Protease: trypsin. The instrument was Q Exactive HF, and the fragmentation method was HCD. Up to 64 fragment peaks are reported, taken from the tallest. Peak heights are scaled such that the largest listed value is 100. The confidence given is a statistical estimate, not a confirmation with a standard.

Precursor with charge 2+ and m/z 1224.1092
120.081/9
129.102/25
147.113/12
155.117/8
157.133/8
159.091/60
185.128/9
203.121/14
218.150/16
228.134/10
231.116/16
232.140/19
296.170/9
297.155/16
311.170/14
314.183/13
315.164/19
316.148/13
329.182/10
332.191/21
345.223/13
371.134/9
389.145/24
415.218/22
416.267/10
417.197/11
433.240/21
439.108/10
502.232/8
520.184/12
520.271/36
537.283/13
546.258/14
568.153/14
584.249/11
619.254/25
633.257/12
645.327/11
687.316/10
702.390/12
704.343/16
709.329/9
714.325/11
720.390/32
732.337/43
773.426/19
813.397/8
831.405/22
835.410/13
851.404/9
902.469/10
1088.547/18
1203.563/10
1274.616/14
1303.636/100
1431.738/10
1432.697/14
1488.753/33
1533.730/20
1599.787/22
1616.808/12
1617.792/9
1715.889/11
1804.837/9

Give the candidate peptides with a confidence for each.
VMWSDLVQGKPELEDSLSTNAK, confident, 99%

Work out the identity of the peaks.
y1+ 147.113
y2+ 218.150
y3+ 332.191
y4+ 433.240
y5+ 520.271
y7+ 720.390
y8+ 835.410
y12+ 1303.636
y13+ 1431.738
y14+ 1488.753
y15+ 1616.808
y16+ 1715.889
b2+ 231.116
b3+ 417.197
b5+ 619.254
b6+ 732.337
b7+ 831.405
y1-H2O+ 129.102
y3-H2O+ 314.183
y3-NH3+ 315.164
y15-NH3+ 1599.787
b6-H2O+ 714.325
b7-H2O+ 813.397
a2+ 203.121
a6+ 704.343
internal VQ 228.134
internal SDL 316.148
internal WSD-H2O 371.134
internal WSD 389.145
internal SDLV 415.218
internal WSDL 502.232
internal MWSD 520.184
imm W 159.091

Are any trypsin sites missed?
There are none.

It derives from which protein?
Uncharacterized protein (PCOR1329_LOCUS47533, A0ABN9UD79, Prorocentrum cordatum), residues 32 to 53.

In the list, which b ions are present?
b2, b3, b5, b6 and b7.